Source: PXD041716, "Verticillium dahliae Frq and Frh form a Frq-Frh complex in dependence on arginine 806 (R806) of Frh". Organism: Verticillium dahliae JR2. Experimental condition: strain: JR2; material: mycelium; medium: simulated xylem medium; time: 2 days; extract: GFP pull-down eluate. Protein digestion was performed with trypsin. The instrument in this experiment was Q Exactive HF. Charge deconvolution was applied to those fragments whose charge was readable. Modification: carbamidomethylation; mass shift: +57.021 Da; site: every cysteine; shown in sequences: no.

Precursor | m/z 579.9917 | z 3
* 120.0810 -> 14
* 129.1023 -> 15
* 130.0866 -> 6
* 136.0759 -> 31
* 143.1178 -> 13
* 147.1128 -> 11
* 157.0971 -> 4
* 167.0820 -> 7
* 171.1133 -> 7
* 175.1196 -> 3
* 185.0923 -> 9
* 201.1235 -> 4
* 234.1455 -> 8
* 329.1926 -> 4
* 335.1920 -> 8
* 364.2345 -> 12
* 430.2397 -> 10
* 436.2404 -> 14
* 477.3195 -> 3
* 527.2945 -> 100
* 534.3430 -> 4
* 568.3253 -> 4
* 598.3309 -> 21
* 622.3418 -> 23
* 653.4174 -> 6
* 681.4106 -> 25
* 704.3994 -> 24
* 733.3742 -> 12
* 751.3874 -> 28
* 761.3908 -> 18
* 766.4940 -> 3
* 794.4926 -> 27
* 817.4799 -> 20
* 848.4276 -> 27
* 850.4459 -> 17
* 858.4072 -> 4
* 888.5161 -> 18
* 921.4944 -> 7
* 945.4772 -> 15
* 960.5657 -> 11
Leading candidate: KLLDYALAVESVTTSK
Confidence: confident, 99%
Calculated mass: 1736.9560 Da; Share of listed intensity explained: 41%; Backbone bonds with an ion: 9 of 15; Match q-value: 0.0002; Source protein: ATP citrate synthase (BJF96_g365, A0A2J8D2Y1); Location: 544-559; Specificity: one end was not made by the enzyme; Residues whose order the peaks leave open: K1-A6, S11-V12
Marked peaks:
129.10  y1-H2O
130.09  y1-NH3
136.08  Imm-Y
147.11  y1
234.15  y2
335.19  y3
436.24  y4
622.34  y6
704.40  b6
733.37  y7-H2O
751.39  y7
817.48  b7
850.45  y8
888.52  b8
921.49  y9